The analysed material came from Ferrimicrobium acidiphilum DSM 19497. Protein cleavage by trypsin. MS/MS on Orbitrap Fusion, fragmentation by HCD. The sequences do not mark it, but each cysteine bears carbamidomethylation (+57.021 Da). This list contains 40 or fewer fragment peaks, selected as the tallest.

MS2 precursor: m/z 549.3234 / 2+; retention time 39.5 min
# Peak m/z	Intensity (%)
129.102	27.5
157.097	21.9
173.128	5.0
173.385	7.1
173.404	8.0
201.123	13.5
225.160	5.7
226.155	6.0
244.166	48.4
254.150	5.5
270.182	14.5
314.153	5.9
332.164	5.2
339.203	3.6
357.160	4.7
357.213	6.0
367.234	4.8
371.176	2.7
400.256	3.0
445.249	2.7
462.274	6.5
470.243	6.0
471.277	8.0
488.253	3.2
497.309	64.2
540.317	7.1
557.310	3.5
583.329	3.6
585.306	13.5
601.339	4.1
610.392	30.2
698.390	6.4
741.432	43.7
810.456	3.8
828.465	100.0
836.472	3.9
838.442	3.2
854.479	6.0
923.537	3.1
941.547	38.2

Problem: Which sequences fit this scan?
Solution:
* GVLSMLPGVPK - 0.99

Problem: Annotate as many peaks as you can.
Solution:
  244.166 y2
  400.256 y4
  497.309 y5
  610.392 y6
  741.432 y7
  828.465 y8
  941.547 y9
  471.277 y9^2
  157.097 b2
  270.182 b3
  357.213 b4
  488.253 b5
  601.339 b6
  698.390 b7
  854.479 b9
  226.155 y2-H2O
  810.456 y8-H2O
  923.537 y9-H2O
  462.274 y9-H2O^2
  339.203 b4-H2O
  470.243 b5-H2O
  583.329 b6-H2O
  836.472 b9-H2O
  129.102 a2
  540.317 precursor-H2O^2
  173.128 internal-LS-CO
  201.123 internal-LS
  254.150 internal-PGV
  314.153 internal-LSM-H2O
  332.164 internal-LSM
  367.234 internal-LPGV
  445.249 internal-LSML

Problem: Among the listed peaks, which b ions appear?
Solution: b2, b3, b4, b5, b6, b7 and b9.